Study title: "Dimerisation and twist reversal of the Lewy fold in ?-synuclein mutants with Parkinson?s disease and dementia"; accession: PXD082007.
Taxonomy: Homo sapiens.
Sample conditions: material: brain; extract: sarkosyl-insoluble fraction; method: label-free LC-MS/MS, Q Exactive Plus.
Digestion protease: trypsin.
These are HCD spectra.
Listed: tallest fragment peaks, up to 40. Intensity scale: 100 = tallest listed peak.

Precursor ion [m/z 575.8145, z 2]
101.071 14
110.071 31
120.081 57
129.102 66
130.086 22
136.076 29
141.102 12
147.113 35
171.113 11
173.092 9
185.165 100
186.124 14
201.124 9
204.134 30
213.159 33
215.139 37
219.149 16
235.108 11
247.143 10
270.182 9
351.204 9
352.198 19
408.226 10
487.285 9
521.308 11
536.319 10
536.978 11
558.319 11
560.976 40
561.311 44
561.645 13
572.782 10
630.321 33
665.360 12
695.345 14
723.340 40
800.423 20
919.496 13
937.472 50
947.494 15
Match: RASLSDIGFGK (99%)
Theoretical neutral mass: 1149.6142 Da
Precursor error: +0.2 ppm
Intensity explained: 35%
Bond coverage: 5 of 10
Neutral mass: 1149.614 Da
Order taken from the database: R1-D6
Interpreted peaks: y1 (147.113), y2 (204.134), y3 (351.204), y4 (408.226), y5 (521.308), b6 (630.321), b8 (800.423), b9 (947.494), y1-H2O (129.102), y1-NH3 (130.086), y2-H2O (186.124), a9 (919.496), immonium F (120.081)